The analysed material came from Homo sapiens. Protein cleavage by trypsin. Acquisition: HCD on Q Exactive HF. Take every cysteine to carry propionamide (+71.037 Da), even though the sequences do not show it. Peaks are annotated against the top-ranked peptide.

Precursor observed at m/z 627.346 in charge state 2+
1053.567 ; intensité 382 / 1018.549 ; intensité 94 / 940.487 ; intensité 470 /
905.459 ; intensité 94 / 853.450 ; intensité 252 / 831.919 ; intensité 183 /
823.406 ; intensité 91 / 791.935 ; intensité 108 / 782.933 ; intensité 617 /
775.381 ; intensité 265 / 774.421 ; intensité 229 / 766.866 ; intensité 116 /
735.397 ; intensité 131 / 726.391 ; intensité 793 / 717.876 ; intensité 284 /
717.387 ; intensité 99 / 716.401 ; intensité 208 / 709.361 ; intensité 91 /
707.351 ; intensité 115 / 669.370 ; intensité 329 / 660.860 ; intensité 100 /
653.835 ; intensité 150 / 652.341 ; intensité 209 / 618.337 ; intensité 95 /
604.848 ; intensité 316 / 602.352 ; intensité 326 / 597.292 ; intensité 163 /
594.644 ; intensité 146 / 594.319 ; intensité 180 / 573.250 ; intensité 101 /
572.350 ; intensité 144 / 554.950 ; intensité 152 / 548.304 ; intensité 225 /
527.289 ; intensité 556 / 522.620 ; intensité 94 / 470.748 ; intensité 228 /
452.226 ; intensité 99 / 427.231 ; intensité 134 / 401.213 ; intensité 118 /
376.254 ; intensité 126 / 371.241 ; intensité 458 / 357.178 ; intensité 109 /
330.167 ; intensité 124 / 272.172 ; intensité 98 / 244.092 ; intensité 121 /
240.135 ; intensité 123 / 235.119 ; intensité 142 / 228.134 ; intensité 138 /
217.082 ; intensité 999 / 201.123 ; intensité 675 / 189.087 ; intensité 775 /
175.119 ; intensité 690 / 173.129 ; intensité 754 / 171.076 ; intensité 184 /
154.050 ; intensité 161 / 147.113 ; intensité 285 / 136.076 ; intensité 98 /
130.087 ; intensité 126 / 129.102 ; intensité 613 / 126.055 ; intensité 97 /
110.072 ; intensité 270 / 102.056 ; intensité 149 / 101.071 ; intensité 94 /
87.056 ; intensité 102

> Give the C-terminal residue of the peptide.
Lysine, written K.

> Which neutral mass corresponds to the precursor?
Taking the proton mass 1.00728 off the m/z and then multiplying by 2 gives 1252.677 Da.

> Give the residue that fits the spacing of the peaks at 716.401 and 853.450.
Subtraction gives 137.049, which matches the residue mass of histidine (H) (137.059).

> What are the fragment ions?
147.113 (y1 +K), 376.254 (y3 +TK), 602.352 (y5 +PE), 716.401 (y6 +N), 853.450 (y7 +H), 427.231 (y7++), 940.487 (y8 +S), 470.748 (y8++), 1053.567 (y9 +I), 527.289 (y9++), 201.123 (b2 +TV), 652.341 (b6), 129.102 (y1-H2O), 130.087 (y1-NH3), 173.129 (a2), 618.337 (precursor-H2O++), 452.226 (int(ISHN)), 87.056 (immonium N), 102.056 (immonium E), 110.072 (immonium H)

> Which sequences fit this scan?
TVISHNPETKK
Posterior probability: 0.99

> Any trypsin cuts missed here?
The enzyme failed to cut after K10, giving a count of 1.

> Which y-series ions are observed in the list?
y1, y3, y5, y6, y7, y8 and y9.